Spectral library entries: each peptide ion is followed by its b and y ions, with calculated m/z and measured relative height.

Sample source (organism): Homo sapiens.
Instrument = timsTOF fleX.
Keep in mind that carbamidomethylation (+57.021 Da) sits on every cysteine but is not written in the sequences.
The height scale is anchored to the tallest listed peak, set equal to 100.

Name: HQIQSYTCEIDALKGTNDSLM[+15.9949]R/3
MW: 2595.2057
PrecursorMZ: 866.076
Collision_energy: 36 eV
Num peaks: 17
266.125 26 b2
507.267 79 b4
522.270 56 y4
575.798 100 y10++
611.316 95 y11++
688.301 74 b11++
723.820 45 b12++
757.363 57 b6
852.388 77 y7
858.410 81 b7
909.409 11 y8
923.444 65 b16++
1018.441 54 b8
1109.509 54 y19++
1166.051 49 y20++
1230.081 29 y21++
1559.716 42 b13

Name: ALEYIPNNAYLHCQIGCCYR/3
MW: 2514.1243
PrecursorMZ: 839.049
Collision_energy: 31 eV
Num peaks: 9
314.171 29 b3
477.234 42 b4
590.318 35 b5
900.941 33 b15++
914.887 20 y14++
963.414 100 y15++
1019.956 21 y16++
1101.488 36 y17++
1166.009 30 y18++

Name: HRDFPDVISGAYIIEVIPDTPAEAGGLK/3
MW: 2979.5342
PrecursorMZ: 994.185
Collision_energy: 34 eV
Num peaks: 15
528.272 83 y11++
679.828 67 b12++
736.370 76 b13++
742.409 82 y8
755.412 93 y15++
768.342 51 b6
792.912 95 b14++
857.433 54 b15++
906.968 37 b16++
963.510 70 b17++
1055.537 100 y11
1067.527 30 b9
1168.600 18 b21++
1168.621 64 y12
1195.585 63 b11

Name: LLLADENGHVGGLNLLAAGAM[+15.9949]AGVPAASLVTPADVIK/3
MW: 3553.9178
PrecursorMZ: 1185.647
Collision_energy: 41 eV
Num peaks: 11
526.324 9 b5
642.382 67 y6
743.430 60 y7
886.489 56 b18++
914.999 61 b19++
1024.036 55 b21++
1059.554 100 b22++
1088.065 56 b23++
1137.599 85 b24++
1184.688 32 y12
1281.741 15 y13

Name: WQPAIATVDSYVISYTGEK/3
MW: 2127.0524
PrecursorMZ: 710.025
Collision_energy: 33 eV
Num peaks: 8
434.225 69 y4
483.235 62 b4
596.319 94 b5
667.356 41 b6
684.320 66 y6
768.404 66 b7
797.404 100 y7
896.472 13 y8

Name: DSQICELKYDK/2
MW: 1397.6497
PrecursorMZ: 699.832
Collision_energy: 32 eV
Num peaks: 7
444.209 74 b4
553.298 64 y4
666.382 97 y5
955.455 100 y7
1068.539 39 y8
1196.598 16 y9
1252.551 34 b10

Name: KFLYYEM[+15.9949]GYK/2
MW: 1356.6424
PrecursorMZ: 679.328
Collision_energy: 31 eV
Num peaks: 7
367.198 47 y3
514.233 100 y4
552.318 60 b4
806.339 22 y6
1048.481 53 b8
1082.486 29 y8
1229.555 47 y9

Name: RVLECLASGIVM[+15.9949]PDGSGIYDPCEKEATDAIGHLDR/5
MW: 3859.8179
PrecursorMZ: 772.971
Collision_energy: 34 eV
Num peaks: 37
369.261 100 b3
403.230 40 y3
465.247 62 b8++
493.758 51 b9++
498.303 31 b4
499.257 56 y9++
540.289 36 y4
550.300 67 b10++
597.310 49 y5
599.297 76 y11++
599.834 99 b11++
658.334 89 b5
673.352 81 b12++
710.394 46 y6
727.865 58 y13++
771.418 56 b6
779.392 86 b14++
781.432 46 y7
807.881 10 y14++
842.455 53 b7
851.419 64 b16++
856.407 89 y15++
896.458 19 y8
913.921 48 y16++
929.487 50 b8
986.509 55 b9
995.452 83 y17++
997.506 46 y9
1068.543 55 y10
1080.505 65 y19++
1099.593 85 b10
1152.532 38 y21++
1197.586 37 y11
1198.661 13 b11
1258.572 40 y23++
1345.697 10 b12
1454.723 79 y13